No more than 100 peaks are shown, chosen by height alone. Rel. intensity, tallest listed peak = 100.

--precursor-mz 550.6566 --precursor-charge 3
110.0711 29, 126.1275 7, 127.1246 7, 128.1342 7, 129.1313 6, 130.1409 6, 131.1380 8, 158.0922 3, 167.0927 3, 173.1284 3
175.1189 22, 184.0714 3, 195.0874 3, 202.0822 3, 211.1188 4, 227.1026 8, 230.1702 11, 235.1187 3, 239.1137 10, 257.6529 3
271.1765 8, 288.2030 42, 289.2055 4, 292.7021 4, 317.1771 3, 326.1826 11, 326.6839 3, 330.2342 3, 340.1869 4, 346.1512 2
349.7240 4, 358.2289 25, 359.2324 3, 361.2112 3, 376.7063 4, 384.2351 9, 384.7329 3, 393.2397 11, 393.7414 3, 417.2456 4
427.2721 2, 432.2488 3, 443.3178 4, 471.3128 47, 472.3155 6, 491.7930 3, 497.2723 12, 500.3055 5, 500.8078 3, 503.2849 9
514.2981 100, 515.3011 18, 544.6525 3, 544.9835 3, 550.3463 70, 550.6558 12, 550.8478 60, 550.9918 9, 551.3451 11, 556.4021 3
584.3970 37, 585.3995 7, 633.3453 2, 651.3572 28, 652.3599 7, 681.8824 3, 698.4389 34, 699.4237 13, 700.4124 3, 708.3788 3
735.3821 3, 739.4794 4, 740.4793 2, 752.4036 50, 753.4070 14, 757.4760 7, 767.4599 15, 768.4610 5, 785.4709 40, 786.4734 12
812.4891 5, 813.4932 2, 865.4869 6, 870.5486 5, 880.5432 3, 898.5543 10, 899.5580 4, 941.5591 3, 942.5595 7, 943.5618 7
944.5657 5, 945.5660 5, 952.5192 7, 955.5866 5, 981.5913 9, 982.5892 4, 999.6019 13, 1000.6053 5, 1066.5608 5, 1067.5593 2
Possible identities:
- [TMT6plex]-QLLNSITHPEIR 99%
Chemical formula: C70[13C]4H125N20[15N]O21
Precursor mass error: +1.0 ppm
Matched intensity: 74%
Protein: Dephospho-CoA kinase domain-containing protein (Dcakd, Q8BHC4)
Observed mass: 1648.948 Da
Interpreted peaks: H immonium at 110.0711 | reporter at 126.1275 | reporter at 127.1246 | reporter at 128.1342 | reporter at 129.1313 | reporter at 130.1409 | reporter at 131.1380 | y1-NH3 at 158.0922 | y1 at 175.1189 | int(NS-H2O) at 184.0714 | int(NS) at 202.0822 | int(TH-CO) at 211.1188 | int(PE) at 227.1026 | intact tag at 230.1702 | int(HP) at 235.1187 | int(TH) at 239.1137 | y4^2 at 257.6529 | y2-NH3 at 271.1765 | y2 at 288.2030 | y2+i at 289.2055 | y5-H2O^2 at 317.1771 | y5^2 at 326.1826 | y5^2+i at 326.6839 | a1 at 330.2342 | int(PEI) at 340.1869 | b1 at 358.2289 | b1+i at 359.2324 | y6^2 at 376.7063 | y3 at 417.2456 | a2 at 443.3178 | b2 at 471.3128 | b2+i at 472.3155 | y4-NH3 at 497.2723 | y4 at 514.2981 | y4+i at 515.3011 | parent-H2O^3 at 544.6525 | parent-H2O^3+i at 544.9835 | parent^3 at 550.6558 | parent^3+i at 550.9918 | a3 at 556.4021 | b3 at 584.3970 | b3+i at 585.3995 | y5-H2O at 633.3453 | y5 at 651.3572 | y5+i at 652.3599 | b10^2 at 681.8824 | b4 at 698.4389 | y6-NH3 at 735.3821 | y6 at 752.4036 | y6+i at 753.4070 | a5 at 757.4760 | b5-H2O at 767.4599 | b5-H2O+i at 768.4610 | b5 at 785.4709 | b5+i at 786.4734 | y7 at 865.4869 | b6-H2O at 880.5432 | b6 at 898.5543 | b6+i at 899.5580 | y8 at 952.5192 | b7-H2O at 981.5913 | b7-H2O+i at 982.5892 | b7 at 999.6019 | b7+i at 1000.6053 | y9 at 1066.5608 | y9+i at 1067.5593

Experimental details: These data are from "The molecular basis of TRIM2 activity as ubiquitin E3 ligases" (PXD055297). The study's record names Homo sapiens and Mus musculus. The sample: method: TMT isobaric labelling, high pH reversed-phase fractionation, nanoLC-MS/MS DDA; fraction: fraction 3. Digestion was done with trypsin. Fragmentation: HCD.